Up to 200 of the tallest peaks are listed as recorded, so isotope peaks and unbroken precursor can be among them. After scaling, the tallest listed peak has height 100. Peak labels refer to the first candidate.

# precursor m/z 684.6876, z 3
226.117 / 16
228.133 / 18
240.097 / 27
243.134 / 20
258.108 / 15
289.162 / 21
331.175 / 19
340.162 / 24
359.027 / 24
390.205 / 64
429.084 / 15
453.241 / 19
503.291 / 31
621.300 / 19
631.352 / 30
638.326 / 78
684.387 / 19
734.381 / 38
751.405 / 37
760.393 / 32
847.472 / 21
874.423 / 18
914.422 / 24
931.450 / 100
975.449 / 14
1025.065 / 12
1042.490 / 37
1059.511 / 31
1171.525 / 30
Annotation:
- y2, 289.162
- y3, 390.205
- y4, 503.291
- y5, 631.352
- y6, 760.393
- y7, 874.423
- y8, 931.450
- y9, 1059.511
- b3, 340.162
- b4, 453.241
- b6, 638.326
- b7, 751.405
- y8-NH3, 914.422
- y9-NH3, 1042.490
- y10-NH3, 1171.525
- b6-NH3, 621.300
- b7-NH3, 734.381
- b8-NH3, 847.472
- internal PQ, 226.117
- internal LN, 228.133
- internal EQ-H2O, 240.097
- internal LE, 243.134
- internal EQ, 258.108
Sequence: NPQLNALLEQGNEQLTNR (almost certain)
PTMs: none
Formula: C85H142N28O31
Intensity explained: 88%
Backbone bonds with an ion: 12 of 17
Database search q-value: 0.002
Protein match: TPR repeat-containing protein SYNPCC7002_A0425 (SYNPCC7002_A0425, P19737)
Residues: 60-77
Measured neutral mass: 2051.041 Da
Cleavage: one end was not made by the enzyme
Order not shown by the fragments: N1-Q3, N5-A6, L8-E9, N17-R18

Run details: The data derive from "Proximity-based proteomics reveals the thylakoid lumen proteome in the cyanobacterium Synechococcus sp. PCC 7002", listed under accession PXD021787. Species listed for the study: Synechococcus sp. and Picosynechococcus sp. PCC 7002. Proteins were proteolysed with trypsin. Mass spectrometer: Q Exactive HF-X. Fragment peaks have been charge-reduced to 1+ wherever their charge could be determined.